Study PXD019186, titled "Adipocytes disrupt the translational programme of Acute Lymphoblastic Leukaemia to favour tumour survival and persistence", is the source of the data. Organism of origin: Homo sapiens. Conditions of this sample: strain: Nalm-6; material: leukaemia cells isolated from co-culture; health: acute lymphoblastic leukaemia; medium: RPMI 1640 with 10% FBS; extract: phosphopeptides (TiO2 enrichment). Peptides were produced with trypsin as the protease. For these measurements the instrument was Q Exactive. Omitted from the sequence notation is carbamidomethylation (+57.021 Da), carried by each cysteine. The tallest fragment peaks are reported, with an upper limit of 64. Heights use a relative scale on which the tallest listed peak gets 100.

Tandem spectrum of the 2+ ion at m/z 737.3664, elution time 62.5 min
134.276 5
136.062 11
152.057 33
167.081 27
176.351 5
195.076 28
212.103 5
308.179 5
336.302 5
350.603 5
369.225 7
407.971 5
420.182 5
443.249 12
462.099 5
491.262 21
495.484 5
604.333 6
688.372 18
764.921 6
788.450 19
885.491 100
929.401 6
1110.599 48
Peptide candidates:
  VS(ph)PPQPPPPQPPR: 90%
Calculated monoisotopic mass: 1472.7177 Da
Explained intensity: 59%
Protein match: Isoform 5 of Splicing factor 1 (SF1, Q15637-5)
Species: Homo sapiens
Observed mass: 1472.718 Da
Order not fixed by the main ion series: V1-S2, P4-Q5, P7-Q10, P11-R13
Annotation:
369.225,y3
788.450,y7
885.491,y8
443.249,y8^2+
1110.599,y10
604.333,y11^2+
491.262,b5-98
688.372,precursor-98^2+